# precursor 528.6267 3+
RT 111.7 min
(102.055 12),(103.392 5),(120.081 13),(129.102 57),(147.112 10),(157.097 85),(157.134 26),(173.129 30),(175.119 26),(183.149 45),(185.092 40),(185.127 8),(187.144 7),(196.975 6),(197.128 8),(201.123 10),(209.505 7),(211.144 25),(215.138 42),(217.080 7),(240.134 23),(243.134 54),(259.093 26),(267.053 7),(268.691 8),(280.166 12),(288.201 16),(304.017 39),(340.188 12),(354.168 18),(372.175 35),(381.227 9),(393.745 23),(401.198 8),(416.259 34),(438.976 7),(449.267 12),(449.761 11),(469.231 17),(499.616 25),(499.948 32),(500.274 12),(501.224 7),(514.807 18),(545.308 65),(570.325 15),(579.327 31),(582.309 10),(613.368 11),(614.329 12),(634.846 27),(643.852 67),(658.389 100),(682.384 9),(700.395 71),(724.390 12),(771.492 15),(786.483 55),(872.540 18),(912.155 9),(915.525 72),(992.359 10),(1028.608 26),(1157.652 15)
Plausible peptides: {"SPLEEIEKLEQLR": 0.99}
Elemental formula: C69H118N18O24; Theoretical neutral mass: 1582.8566 Da; Precursor error: +1.0 ppm; Share of listed intensity explained: 74%; Bonds covered: 12 of 12; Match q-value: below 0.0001; Measured neutral mass: 1582.858 Da; Stretches of unproven order: none
What each peak is:
* 175.119 = y(1) +R
* 288.201 = y(2) +L
* 416.259 = y(3) +Q
* 545.308 = y(4) +E
* 658.389 = y(5) +L
* 786.483 = y(6) +K
* 393.745 = y(6)^2+
* 915.525 = y(7) +E
* 1028.608 = y(8) +I
* 514.807 = y(8)^2+
* 1157.652 = y(9) +E
* 579.327 = y(9)^2+
* 643.852 = y(10)^2+ +E
* 700.395 = y(11)^2+ +L
* 499.616 = y(12)^3+ +P
* 185.092 = b(2) +SP
* 449.267 = y(7)-18^2+
* 570.325 = y(9)-18^2+
* 634.846 = y(10)-18^2+
* 280.166 = b(3)-18
* 157.097 = a(2)
* 183.149 = int. PL-28
* 211.144 = int. PL
* 215.138 = int. LE-28
* 243.134 = int. LE
* 259.093 = int. EE
* 340.188 = int. PLE
* 354.168 = int. LEE-18
* 372.175 = int. LEE
* 469.231 = int. PLEE
* 500.274 = int. EIEK
* 582.309 = int. PLEEI
* 102.055 = imm E
* 499.948 = y(12)^3+ iso1

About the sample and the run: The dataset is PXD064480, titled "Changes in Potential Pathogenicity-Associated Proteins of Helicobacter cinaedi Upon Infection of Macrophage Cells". Sample organism: Helicobacter cinaedi CCUG 18818 = ATCC BAA-847. Recorded for this sample: strain: ATCC BAA-847. Protease: trypsin. Instrument | Q Exactive HF.